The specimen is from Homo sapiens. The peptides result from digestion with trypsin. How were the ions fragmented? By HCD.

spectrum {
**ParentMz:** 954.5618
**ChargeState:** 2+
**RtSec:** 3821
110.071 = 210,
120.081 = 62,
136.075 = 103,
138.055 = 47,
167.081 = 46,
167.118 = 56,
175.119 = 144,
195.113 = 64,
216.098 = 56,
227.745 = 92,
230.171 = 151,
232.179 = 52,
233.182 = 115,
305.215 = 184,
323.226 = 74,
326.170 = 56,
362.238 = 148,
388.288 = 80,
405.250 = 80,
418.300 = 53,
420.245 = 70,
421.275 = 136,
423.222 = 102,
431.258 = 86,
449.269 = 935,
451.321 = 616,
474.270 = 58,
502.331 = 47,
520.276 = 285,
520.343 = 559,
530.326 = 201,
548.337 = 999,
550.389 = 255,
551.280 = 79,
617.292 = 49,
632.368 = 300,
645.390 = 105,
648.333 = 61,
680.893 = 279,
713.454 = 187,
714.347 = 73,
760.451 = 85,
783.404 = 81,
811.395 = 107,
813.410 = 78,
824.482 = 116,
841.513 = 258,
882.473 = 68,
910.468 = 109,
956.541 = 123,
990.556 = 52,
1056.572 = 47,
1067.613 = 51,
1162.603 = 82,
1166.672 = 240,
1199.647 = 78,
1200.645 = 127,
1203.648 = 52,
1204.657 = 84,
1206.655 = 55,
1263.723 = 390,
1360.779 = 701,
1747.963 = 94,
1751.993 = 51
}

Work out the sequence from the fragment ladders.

Precursor m/z 954.5618 at 2+ works out to 1907.109 Da neutral mass.

y series | from C-terminus | start H2O + H+ (19.018):
y1 451.321: +432.303 = K(+304.21)
y2 550.389: +99.068 = V
y3 713.454: +163.065 = Y
y4 841.513: +128.059 = Q
y5 956.541: +115.028 = D
y7 1166.672: +210.131 = a gap, perhaps L/I + P
y8 1263.723: +97.051 = P
y9 1360.779: +97.056 = P
From the last y ion to the intact peptide (MH+): 547.34 = a gap, perhaps R + S, after taking off the terminal +304.21

Beginning at a proton (1.007), read the b ions from the N-terminus:
b1 362.238: +361.231 = G with the terminal +304.21
b2 449.269: +87.031 = S
b3 548.337: +99.068 = V
b4 645.390: +97.053 = P
b? 1067.613: +422.223 = a gap, not read here

That gives [TMTpro]-GSVPP<210.131>DQYVK[TMTpro]; these steps do not settle the rest.

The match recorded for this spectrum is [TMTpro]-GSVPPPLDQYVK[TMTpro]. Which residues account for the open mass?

- PL: calculated 210.137, observed 210.131
Peptide mass: 1907.101 Da (calculated).

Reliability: 99%
Peak identities:
ion	m/z
y1	451.32
y2	550.39
y3	713.45
y4	841.51
y5	956.54
y7	1166.67
y8	1263.72
y8²⁺	632.37
y9	1360.78
y9²⁺	680.89
b1	362.24
b2	449.27
b3	548.34
b4	645.39
b8	1067.61
y4-NH3	824.48
b2-H2O	431.26
b3-H2O	530.33
a2	421.28
a3	520.34
internal PP-CO	167.12
internal PP	195.11
internal PLD	326.17
internal PPPL	405.25
internal PPLD	423.22
internal PPPLD	520.28
internal PPLDQ	551.28
internal PLDQY	617.29
internal PPPLDQ	648.33
internal PPLDQY	714.35
imm Y	136.08
cleaved tag	305.22